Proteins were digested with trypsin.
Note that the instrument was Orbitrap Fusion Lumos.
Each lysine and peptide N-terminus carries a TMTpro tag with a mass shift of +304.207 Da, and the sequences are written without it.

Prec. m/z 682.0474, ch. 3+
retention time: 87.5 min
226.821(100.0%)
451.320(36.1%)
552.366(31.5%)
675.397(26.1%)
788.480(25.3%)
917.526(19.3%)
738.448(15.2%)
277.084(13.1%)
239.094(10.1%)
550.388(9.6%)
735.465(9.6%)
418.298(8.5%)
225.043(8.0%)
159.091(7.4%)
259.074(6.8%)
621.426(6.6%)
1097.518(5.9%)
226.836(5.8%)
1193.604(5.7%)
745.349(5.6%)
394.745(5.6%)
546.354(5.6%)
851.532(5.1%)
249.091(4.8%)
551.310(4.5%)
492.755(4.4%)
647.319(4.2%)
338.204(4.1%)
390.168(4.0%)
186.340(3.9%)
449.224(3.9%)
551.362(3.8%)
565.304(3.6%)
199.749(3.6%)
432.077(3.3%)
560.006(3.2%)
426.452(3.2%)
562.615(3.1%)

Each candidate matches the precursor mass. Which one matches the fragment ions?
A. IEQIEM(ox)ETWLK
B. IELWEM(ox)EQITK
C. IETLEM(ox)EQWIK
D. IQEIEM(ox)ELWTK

Candidate D. Matching b and y ions: 7 for A, 3 for B, 2 for C and 10 for D.

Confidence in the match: confident
Peak identities: y1 451.320; y2 552.366; b3 675.397; b4 788.480; b5 917.526; y3 738.448; internal-EM(ox) 277.084; b1 418.298; W immonium 159.091; internal-EM(ox)-18 259.074; b7 1193.604; b2 546.354; y4 851.532; internal-EM(ox)-28 249.091; internal-IEM(ox) 390.168